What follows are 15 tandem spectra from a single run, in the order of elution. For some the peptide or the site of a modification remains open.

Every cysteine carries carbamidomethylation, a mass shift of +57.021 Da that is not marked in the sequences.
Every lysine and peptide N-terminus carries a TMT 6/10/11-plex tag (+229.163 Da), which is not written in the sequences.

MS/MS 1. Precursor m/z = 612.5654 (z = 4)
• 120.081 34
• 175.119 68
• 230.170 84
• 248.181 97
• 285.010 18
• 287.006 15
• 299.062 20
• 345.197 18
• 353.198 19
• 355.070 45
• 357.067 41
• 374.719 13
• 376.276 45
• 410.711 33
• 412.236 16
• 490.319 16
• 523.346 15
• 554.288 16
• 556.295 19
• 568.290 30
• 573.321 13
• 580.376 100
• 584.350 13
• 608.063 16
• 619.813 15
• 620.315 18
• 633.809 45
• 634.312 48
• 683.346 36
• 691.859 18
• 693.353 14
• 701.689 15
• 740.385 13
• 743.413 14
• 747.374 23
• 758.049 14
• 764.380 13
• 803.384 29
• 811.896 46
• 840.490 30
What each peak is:
175.119,y1
573.321,y5
412.236,y7++
345.197,b1
353.198,b4++
410.711,b5++
568.290,b8++
633.809,b9++
683.346,b10++
747.374,b11++
811.896,b12++
556.295,y5-NH3
693.353,y6-NH3
803.384,b5-NH3
120.081,immonium F
230.170,whole tag
634.312,b9++ iso1
What it could be:
1. DGFRDFPAMVQELHQGGRR isolated at M+2 | 99%
Modified residues: only the fixed ones
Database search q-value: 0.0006

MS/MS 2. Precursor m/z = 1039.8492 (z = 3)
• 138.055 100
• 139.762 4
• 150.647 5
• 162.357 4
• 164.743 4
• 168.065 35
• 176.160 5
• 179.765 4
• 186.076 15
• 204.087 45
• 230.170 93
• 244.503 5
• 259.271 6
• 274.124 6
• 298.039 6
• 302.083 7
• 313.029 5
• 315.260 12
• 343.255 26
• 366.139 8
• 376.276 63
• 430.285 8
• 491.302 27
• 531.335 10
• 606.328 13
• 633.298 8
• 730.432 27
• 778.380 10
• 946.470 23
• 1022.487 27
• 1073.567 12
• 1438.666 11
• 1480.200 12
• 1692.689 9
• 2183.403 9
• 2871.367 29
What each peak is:
376.276,y1
491.302,y2
606.328,y3
778.380,y5
946.470,y7
343.255,b1
430.285,b2
531.335,b3
730.432,b5
1073.567,b8
315.260,a1
230.170,whole tag
What it could be:
1. ISTAQVEDTGRYTCLASSPAGDDDK isolated at M+2 | 90%
Modified residues: only the fixed ones
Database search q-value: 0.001

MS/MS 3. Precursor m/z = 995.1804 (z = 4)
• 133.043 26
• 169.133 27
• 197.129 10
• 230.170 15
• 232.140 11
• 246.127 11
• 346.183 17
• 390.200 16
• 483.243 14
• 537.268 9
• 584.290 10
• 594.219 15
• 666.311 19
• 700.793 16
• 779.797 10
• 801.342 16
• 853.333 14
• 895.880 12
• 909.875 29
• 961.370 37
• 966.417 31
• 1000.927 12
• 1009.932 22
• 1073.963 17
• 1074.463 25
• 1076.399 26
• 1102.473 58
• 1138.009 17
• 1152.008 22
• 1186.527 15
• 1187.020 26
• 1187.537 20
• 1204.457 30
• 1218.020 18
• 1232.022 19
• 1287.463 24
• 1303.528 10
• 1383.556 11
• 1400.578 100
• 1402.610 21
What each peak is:
232.140,y2
346.183,y3
483.243,y4
584.290,y5
801.342,y7
961.370,y8
1076.399,y9
1204.457,y10
1303.528,y11
1400.578,y12
700.793,y12++
390.200,b1
537.268,b2
666.311,b3
1287.463,b8
779.797,b10++
853.333,b11++
909.875,b12++
966.417,b13++
1009.932,b14++
1073.963,b15++
1102.473,b16++
1152.008,b17++
1232.022,b18++
594.219,y10-NH3++
1383.556,y12-NH3
1000.927,b14-H2O++
169.133,int. PV-CO
197.129,int. PV
133.043,immonium C(cam)
230.170,whole tag
1074.463,b15++ iso1
What it could be:
1. CFEGCECDDRFLLSQGVCIPVQDCGCTHNGR isolated at M+2 | 99%
Modified residues: only the fixed ones
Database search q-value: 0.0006

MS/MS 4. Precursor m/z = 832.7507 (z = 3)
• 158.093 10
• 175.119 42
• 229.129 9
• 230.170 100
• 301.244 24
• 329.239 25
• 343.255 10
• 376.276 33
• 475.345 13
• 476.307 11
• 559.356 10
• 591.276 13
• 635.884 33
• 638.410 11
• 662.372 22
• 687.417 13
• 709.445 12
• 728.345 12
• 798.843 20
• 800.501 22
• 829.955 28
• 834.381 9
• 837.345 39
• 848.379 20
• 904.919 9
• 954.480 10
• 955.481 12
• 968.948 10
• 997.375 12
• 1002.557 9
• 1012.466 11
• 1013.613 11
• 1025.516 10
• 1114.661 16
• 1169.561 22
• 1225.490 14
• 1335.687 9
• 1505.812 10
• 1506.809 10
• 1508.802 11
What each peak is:
175.119,y1
559.356,y5
687.417,y6
800.501,y7
1013.613,y9
1114.661,y10
635.884,y11++
829.955,y14++
591.276,b3
837.345,b5
997.375,b6
1225.490,b8
798.843,b11++
848.379,b12++
904.919,b13++
968.948,b14++
1012.466,b15++
158.093,y1-NH3
229.129,y2-NH3
230.170,whole tag
What it could be:
1. SNCMDCLDRTNVIQSLLAR isolated at M+1 | 99%
Modified residues: only the fixed ones
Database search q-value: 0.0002

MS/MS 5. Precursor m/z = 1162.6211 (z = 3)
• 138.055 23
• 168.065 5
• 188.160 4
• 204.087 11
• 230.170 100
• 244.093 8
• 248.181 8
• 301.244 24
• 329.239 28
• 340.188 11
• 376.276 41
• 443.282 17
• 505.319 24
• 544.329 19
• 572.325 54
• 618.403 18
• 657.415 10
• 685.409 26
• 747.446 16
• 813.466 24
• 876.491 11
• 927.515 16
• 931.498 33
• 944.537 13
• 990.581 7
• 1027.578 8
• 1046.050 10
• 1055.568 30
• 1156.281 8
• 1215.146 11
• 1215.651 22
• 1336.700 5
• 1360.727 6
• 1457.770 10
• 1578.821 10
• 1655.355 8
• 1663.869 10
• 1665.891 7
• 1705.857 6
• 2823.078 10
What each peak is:
376.276,y1
505.319,y2
618.403,y3
747.446,y4
876.491,y5
1360.727,y9
931.498,y13++
1215.146,y18++
329.239,b1
443.282,b2
572.325,b3
685.409,b4
813.466,b5
927.515,b6
1055.568,b7
301.244,a1
544.329,a3
657.415,a4
1027.578,a7
1156.281,parent-NH3+++
244.093,int. NE
340.188,int. PLE
230.170,whole tag
1215.651,y18++ iso1
What it could be:
1. VNELQNQPLELDTMLRNEQLEEIEK isolated at M+2 | 99%
Modified residues: only the fixed ones
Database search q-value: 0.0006

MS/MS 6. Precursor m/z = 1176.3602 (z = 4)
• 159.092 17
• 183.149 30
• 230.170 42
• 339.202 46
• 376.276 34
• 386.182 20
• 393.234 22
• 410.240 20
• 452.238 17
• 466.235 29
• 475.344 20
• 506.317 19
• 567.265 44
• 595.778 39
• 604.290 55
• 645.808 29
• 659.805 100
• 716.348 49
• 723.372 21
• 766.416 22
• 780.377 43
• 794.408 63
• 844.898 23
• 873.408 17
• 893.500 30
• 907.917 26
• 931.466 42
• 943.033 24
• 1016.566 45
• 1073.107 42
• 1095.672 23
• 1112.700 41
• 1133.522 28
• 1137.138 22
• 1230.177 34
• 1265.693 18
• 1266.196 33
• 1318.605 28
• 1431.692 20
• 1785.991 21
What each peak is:
376.276,y1
475.344,y2
1112.700,y8
1785.991,y14
893.500,y14++
943.033,y15++
1016.566,y16++
1073.107,y17++
1137.138,y18++
1230.177,y19++
1265.693,y20++
393.234,b1
506.317,b2
723.372,b4
794.408,b5
931.466,b6
466.235,b6++
1133.522,b8
567.265,b8++
595.778,b9++
1318.605,b10
659.805,b10++
1431.692,b11
716.348,b11++
780.377,b12++
844.898,b13++
873.408,b14++
1095.672,y8-NH3
907.917,b15-H2O++
766.416,a5
339.202,int. PIQ
386.182,int. QAW
410.240,int. PIQA
159.092,immonium W
230.170,whole tag
1266.196,y20++ iso1
What it could be:
1. YLCGAHSDGQLQEGSPIQAWQLFVNEESTIPRSPTVVK isolated at M+2 | 95%
Modified residues: only the fixed ones
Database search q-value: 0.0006

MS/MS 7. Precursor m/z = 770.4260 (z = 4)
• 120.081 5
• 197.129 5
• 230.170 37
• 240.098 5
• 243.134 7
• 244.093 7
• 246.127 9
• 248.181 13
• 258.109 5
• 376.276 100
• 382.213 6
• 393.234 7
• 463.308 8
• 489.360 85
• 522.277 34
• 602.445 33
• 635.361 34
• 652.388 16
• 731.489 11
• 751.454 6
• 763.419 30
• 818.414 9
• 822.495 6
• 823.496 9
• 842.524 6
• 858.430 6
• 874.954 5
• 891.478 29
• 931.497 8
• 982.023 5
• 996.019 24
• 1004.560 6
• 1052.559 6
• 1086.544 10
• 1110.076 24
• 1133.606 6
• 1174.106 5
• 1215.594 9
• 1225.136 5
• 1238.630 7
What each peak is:
376.276,y1
489.360,y2
602.445,y3
731.489,y4
393.234,b1
522.277,b2
635.361,b3
763.419,b4
891.478,b5
1004.560,b6
1133.606,b7
818.414,b12++
874.954,b13++
931.497,b14++
996.019,b15++
1052.559,b16++
1110.076,b17++
1174.106,b18++
1238.630,b19++
842.524,y5-NH3
240.098,int. QE-H2O
243.134,int. EL
244.093,int. DQ
258.109,int. QE
230.170,whole tag
What it could be:
1. YELQQLEGSSDRILELDQELIK isolated at M+1 | 99%
Modified residues: only the fixed ones
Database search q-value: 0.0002

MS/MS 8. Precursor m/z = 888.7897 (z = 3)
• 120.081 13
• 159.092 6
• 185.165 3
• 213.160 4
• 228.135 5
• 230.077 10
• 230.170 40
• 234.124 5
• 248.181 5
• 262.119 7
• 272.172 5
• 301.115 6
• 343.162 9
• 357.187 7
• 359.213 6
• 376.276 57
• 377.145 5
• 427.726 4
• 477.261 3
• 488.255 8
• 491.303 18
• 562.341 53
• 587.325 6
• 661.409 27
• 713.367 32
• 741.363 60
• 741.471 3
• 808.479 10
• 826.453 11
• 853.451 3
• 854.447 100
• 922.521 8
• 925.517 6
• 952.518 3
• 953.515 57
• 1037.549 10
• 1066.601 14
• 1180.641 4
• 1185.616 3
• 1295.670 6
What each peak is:
376.276,y1
491.303,y2
562.341,y3
661.409,y4
808.479,y5
922.521,y6
1037.549,y7
359.213,b1
488.255,b2
741.363,b5
854.447,b6
953.515,b7
1066.601,b8
1180.641,b9
1295.670,b10
713.367,a5
826.453,a6
925.517,a7
185.165,int. VL-CO
213.160,int. VL
228.135,int. LN
230.077,int. ND
234.124,int. NF-CO
262.119,int. NF
301.115,int. NDA
343.162,int. LND
377.145,int. NFD
120.081,immonium F
230.170,whole tag
What it could be:
1. EEN(-17.03)GVLVLNDANFDNFVADK | 70%

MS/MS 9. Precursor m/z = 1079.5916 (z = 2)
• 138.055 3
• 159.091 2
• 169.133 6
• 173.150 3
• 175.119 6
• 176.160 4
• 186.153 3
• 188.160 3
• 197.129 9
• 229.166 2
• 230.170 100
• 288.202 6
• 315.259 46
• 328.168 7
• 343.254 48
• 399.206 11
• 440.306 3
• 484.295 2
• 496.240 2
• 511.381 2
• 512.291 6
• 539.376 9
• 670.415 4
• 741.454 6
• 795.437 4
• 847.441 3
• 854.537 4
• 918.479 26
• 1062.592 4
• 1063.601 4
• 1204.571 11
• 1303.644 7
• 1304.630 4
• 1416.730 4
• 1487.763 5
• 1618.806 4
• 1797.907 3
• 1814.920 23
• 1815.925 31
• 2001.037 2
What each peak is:
175.119,y1
847.441,y7
918.479,y8
1204.571,y11
1303.644,y12
1416.730,y13
1487.763,y14
1618.806,y15
1814.920,y17
343.254,b1
440.306,b2
539.376,b3
670.415,b4
741.454,b5
854.537,b6
1797.907,y17-NH3
315.259,a1
511.381,a3
169.133,int. PV-CO
197.129,int. PV
328.168,int. PVM
399.206,int. PVMA
512.291,int. PVMAL
159.091,immonium W
230.170,whole tag
1815.925,y17 iso1
What it could be:
1. IPVMALVGNDAGWTQISR isolated at M+1 | 99%
Modified residues: only the fixed ones
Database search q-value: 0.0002

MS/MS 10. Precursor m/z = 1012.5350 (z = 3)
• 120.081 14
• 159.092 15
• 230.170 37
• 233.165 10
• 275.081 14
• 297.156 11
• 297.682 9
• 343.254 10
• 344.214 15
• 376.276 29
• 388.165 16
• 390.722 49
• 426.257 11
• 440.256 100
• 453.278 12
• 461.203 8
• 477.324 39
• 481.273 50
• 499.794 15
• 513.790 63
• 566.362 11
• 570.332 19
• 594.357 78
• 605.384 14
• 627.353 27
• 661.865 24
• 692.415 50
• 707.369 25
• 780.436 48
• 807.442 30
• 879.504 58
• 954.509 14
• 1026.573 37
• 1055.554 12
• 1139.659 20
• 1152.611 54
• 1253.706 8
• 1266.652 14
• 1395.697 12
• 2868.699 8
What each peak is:
376.276,y1
477.324,y2
605.384,y3
692.415,y4
807.442,y5
954.509,y6
1055.554,y7
1152.611,y8
1266.652,y9
1395.697,y10
344.214,b1
481.273,b2
594.357,b3
297.682,b3++
780.436,b4
390.722,b4++
879.504,b5
440.256,b5++
1026.573,b6
513.790,b6++
1139.659,b7
570.332,b7++
1253.706,b8
627.353,b8++
707.369,b9++
453.278,a2
566.362,a3
275.081,int. NC
388.165,int. INC
461.203,int. PTFD
120.081,immonium F
159.092,immonium W
230.170,whole tag
What it could be:
1. NHIWVFINCLIENPTFDSQTK isolated at M+1 | 99%
Modified residues: only the fixed ones
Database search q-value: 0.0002

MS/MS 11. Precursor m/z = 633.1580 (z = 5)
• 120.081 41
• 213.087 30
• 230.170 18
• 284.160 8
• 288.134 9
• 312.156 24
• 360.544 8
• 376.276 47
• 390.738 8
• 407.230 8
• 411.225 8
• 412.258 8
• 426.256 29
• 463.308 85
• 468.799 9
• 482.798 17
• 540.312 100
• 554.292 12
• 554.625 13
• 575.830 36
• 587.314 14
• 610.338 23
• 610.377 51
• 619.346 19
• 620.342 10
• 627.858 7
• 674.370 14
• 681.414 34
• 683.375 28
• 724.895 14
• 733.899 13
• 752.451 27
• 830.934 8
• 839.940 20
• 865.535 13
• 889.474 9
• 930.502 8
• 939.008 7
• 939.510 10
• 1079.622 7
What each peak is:
376.276,y1
463.308,y2
610.377,y3
681.414,y4
752.451,y5
865.535,y6
390.738,b5++
426.256,b6++
482.798,b7++
1079.622,b8
540.312,b8++
360.544,b8+++
575.830,b9++
619.346,b10++
683.375,b11++
733.899,b12++
839.940,b14++
889.474,b15++
939.008,b16++
610.338,b10-H2O++
674.370,b11-H2O++
724.895,b12-H2O++
830.934,b14-H2O++
930.502,b16-NH3++
213.087,int. PD
312.156,int. PDV
411.225,int. PDVV
120.081,immonium F
230.170,whole tag
939.510,b16++ iso1
What it could be:
1. RGIHSAIDASQTPDVVFASILAAFSK isolated at M+2 | 99%
Modified residues: only the fixed ones
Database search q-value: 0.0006

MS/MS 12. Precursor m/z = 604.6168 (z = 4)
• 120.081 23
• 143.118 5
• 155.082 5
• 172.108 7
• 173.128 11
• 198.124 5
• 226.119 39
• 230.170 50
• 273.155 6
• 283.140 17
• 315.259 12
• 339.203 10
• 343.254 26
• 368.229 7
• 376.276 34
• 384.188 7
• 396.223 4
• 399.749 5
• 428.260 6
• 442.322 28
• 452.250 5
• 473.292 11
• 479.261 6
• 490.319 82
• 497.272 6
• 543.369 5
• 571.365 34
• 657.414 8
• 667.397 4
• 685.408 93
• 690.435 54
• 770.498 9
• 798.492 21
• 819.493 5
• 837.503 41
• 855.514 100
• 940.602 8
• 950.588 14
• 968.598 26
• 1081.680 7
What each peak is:
376.276,y1
490.319,y2
690.435,y4
837.503,y5
950.588,y6
343.254,b1
442.322,b2
571.365,b3
685.408,b4
798.492,b5
855.514,b6
968.598,b7
1081.680,b8
473.292,y2-NH3
819.493,y5-H2O
315.259,a1
543.369,a3
657.414,a4
770.498,a5
940.602,a7
155.082,int. GP
198.124,int. PQ-CO
226.119,int. PQ
283.140,int. GPQ
339.203,int. PQL
384.188,int. TGPQ
396.223,int. GPQL
120.081,immonium F
230.170,whole tag
What it could be:
1. IVENLGILTGPQLFSLNK isolated at M+1 | 99%
Modified residues: only the fixed ones
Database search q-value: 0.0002

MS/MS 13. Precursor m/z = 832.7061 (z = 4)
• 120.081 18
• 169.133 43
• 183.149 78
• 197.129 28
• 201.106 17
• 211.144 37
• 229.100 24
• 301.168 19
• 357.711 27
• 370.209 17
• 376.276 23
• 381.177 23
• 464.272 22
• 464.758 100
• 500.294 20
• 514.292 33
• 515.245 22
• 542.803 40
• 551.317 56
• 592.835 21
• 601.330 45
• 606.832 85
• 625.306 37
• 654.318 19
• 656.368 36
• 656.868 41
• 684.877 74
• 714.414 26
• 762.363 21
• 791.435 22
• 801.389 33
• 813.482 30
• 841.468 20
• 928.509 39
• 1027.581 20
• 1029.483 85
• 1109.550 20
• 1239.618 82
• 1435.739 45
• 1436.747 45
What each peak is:
654.318,y6
801.389,y7
1029.483,y9
515.245,y9++
1239.618,y11
1435.739,y13
464.272,b2
601.330,b3
301.168,b3++
714.414,b4
357.711,b4++
813.482,b5
928.509,b6
464.758,b6++
1027.581,b7
514.292,b7++
542.803,b8++
606.832,b9++
656.368,b10++
684.877,b11++
791.435,b13++
169.133,int. VP-CO
183.149,int. PI-CO
197.129,int. VP
201.106,int. PM-CO
211.144,int. PI
229.100,int. PM
370.209,int. VGVN
120.081,immonium F
656.868,b10++ iso1
1436.747,y13 iso1
What it could be:
1. YAHLVDVGQVGVNVPIPVPLPMFSFTGSR isolated at M+2 | 99%
Modified residues: only the fixed ones
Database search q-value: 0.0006

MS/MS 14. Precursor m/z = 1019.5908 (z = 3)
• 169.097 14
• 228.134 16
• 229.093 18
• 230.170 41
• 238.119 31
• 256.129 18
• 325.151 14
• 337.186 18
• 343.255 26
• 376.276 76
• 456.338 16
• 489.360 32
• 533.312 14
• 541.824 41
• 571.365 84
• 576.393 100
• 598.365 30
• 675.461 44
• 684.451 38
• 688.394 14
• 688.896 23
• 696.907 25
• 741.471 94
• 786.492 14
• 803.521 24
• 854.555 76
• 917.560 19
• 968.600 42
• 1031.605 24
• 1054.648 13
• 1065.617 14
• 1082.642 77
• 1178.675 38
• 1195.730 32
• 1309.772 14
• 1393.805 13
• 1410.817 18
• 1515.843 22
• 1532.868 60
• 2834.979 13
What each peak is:
376.276,y1
489.360,y2
576.393,y3
675.461,y4
803.521,y5
917.560,y6
1031.605,y7
1178.675,y8
1532.868,y12
343.255,b1
456.338,b2
571.365,b3
684.451,b4
741.471,b5
854.555,b6
968.600,b7
1082.642,b8
1195.730,b9
1309.772,b10
1410.817,b11
786.492,y5-NH3
1515.843,y12-NH3
1065.617,b8-NH3
1054.648,a8
169.097,int. PA
228.134,int. LN
229.093,int. NN
238.119,int. PAS-H2O
256.129,int. PAS
230.170,whole tag
What it could be:
1. IIDLGLNNLNTLPASVFNNQVSLK isolated at M+1 | 99%
Modified residues: only the fixed ones
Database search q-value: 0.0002

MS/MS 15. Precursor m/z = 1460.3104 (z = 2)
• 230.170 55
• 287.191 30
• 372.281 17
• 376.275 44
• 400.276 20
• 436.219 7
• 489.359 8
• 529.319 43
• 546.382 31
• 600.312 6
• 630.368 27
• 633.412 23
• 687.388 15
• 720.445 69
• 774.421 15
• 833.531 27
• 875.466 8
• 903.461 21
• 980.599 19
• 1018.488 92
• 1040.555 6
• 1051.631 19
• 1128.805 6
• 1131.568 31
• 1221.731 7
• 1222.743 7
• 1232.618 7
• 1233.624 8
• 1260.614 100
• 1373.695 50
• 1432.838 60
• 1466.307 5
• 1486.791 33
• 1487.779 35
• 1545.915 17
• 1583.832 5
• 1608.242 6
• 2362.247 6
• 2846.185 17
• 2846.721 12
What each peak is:
376.275,y1
489.359,y2
546.382,y3
633.412,y4
720.445,y5
833.531,y6
980.599,y7
1051.631,y8
1221.731,y10
1432.838,y12
1545.915,y13
287.191,b1
400.276,b2
529.319,b3
630.368,b4
687.388,b5
774.421,b6
903.461,b7
1018.488,b8
1131.568,b9
1260.614,b10
1373.695,b11
1486.791,b12
1583.832,b13
372.281,a2
875.466,a7
1232.618,a10
600.312,int. PNGLAF
230.170,whole tag
1222.743,y10 iso1
1233.624,a10 iso1
What it could be:
1. GIETGSEDLEILPNGLAFISSGLK isolated at M+1 | 99%
Modified residues: only the fixed ones
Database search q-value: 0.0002

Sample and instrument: Sample species: Homo sapiens. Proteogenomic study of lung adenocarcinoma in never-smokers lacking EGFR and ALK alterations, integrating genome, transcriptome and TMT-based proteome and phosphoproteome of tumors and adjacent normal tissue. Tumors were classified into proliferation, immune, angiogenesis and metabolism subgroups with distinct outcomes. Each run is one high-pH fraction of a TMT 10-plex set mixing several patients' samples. Recorded for this sample: material: lung tissue; clinical group: never-smoker lung adenocarcinoma without EGFR or ALK alteration; extract: tryptic peptides, high-pH reversed-phase fraction, global proteome; fraction: 3. Protein digestion was performed with trypsin. Acquisition details: instrument Q Exactive, fragmentation HCD.